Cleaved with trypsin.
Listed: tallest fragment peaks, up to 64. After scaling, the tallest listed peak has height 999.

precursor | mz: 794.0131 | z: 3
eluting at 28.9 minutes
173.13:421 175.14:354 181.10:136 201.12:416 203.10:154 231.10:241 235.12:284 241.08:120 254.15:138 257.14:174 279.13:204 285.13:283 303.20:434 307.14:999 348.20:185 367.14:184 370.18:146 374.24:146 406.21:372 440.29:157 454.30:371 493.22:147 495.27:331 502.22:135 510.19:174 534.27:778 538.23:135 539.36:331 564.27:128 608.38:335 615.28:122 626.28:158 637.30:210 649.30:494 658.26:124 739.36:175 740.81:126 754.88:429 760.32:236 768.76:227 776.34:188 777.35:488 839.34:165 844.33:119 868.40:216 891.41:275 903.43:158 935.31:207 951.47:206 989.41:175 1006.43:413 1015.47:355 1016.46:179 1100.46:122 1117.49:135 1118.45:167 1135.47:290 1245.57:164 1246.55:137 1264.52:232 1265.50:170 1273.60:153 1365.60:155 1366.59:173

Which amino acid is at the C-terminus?
The residue is lysine (K).

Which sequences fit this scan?
LPHFPM(ox)EFTEEDNQDGAVC(cam)K (near certain, 99%)

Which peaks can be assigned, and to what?
y2 (307.14); y5 (534.27); y6 (649.30); y7 (777.35); y9 (1006.43); y3 (406.21); b8 (1015.47); b4 (495.27); y10 (1135.47); int PH (235.12); int HF (285.13); y8 (891.41); int TE (231.10); y7-NH3 (760.32); y11 (1264.52); b7 (868.40); b8-CH4SO (951.47); b3 (348.20); b6 (739.36); y9-NH3 (989.41); int HF-CO (257.14); y10-NH3 (1118.45); b10 (1245.57); int TE-CO (203.10); b6++ (370.18)

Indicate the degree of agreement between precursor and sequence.
The mass error is +1.1 ppm, as the calculated m/z is 794.0122.